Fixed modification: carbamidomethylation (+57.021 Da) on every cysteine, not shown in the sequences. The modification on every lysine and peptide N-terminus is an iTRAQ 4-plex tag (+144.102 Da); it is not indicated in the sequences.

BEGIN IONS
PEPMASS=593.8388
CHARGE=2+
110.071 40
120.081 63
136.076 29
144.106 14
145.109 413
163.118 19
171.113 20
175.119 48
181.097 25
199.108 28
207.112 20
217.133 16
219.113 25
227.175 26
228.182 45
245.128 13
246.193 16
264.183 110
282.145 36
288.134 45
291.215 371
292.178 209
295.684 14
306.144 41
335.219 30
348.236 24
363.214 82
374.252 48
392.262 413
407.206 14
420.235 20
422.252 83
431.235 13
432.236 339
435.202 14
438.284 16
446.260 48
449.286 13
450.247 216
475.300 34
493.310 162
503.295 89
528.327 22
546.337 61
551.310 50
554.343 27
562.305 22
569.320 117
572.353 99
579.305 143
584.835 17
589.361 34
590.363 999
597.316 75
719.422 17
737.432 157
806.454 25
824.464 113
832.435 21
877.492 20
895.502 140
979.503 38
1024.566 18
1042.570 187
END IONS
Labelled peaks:
y1 +K: 291.215
y4 +LDA: 590.363
y4++: 295.684
y5 +F: 737.432
y6 +S: 824.464
y7 +A: 895.502
b1 +F: 292.178
b2 +A: 363.214
b3 +S: 450.247
b4 +F: 597.316
y4-H2O: 572.353
y5-H2O: 719.422
y6-H2O: 806.454
y7-H2O: 877.492
b3-H2O: 432.236
b4-H2O: 579.305
a1: 264.183
a2: 335.219
a3: 422.252
a4: 569.320
p-H2O++: 584.835
internal ASF-H2O: 288.134
internal ASF: 306.144
imm F: 120.081
whole tag: 145.109
Top candidate: FASFLDAK
Match confidence: 0.55
Other contenders: FASLFDAK [0.20]
The peaks leave doubt about the order of one residue pair.

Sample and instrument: Species sampled: Mus musculus. Recorded for this sample: material: sperm; itraq mix: Cmtm4 knockout and wild type. The digestion used trypsin. Instrument of acquisition: Q Exactive.